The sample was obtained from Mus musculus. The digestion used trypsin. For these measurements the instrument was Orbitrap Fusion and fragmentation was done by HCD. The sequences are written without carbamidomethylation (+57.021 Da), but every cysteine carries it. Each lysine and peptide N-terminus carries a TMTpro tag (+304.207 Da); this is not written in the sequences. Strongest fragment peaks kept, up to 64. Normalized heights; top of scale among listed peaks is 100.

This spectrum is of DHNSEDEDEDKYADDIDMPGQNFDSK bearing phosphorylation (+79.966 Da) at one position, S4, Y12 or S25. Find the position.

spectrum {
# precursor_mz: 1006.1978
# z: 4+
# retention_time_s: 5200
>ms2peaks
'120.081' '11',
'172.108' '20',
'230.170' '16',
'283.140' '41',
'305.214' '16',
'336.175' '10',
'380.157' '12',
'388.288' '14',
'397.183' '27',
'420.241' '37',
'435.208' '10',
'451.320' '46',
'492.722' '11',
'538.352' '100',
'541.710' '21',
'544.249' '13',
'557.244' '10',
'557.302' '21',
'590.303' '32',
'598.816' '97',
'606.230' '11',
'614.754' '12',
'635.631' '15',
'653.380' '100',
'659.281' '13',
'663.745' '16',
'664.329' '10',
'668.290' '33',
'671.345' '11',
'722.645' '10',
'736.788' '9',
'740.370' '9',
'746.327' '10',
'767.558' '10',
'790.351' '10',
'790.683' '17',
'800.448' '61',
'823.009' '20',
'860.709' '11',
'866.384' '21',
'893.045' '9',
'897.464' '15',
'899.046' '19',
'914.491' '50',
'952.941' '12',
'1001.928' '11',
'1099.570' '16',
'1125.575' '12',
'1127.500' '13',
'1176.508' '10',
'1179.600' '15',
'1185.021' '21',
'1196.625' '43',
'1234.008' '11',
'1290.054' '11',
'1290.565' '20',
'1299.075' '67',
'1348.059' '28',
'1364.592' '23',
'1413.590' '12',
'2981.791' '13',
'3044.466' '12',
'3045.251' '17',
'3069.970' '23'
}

The modification sits at S4, so the peptide is DHNS[Phospho]EDEDEDKYADDIDMPGQNFDSK. The evidence from b6++ at 541.710, b8++ at 663.745 and b11+++ at 668.290 fits S4 and not Y12. The site that agrees with y2 at 538.352, y8++ at 598.816 and y3 at 653.380 is S4 and not S25.

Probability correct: 99%
Assigned peaks: 451.32 (y1), 538.35 (y2), 653.38 (y3), 800.45 (y4), 914.49 (y5), 1099.57 (y7), 1196.63 (y8), 598.82 (y8++), 420.24 (b1), 557.30 (b2), 671.35 (b3), 336.18 (b3++), 541.71 (b6++), 606.23 (b7++), 663.75 (b8++), 1001.93 (b11++), 668.29 (b11+++), 722.65 (b12+++), 746.33 (b13+++), 1234.01 (b15++), 823.01 (b15+++), 860.71 (b16+++), 1348.06 (b17++), 899.05 (b17+++), 1413.59 (b18++), 897.46 (y5-NH3), 1179.60 (y8-NH3), 590.30 (y8-NH3++), 740.37 (b4-H3PO4), 435.21 (b5-H3PO4++), 492.72 (b6-H3PO4++), 557.24 (b7-H3PO4++), 614.75 (b8-H3PO4++), 736.79 (b10-H3PO4++), 952.94 (b11-H3PO4++), 1127.50 (b14-H3PO4++), 1185.02 (b15-H3PO4++), 1299.08 (b17-H3PO4++), 1364.59 (b18-H3PO4++), 283.14 (int(PGQ)), 397.18 (int(PGQN)), 544.25 (int(PGQNF)), 659.28 (int(PGQNFD)), 120.08 (imm. F), 305.21 (tag ion)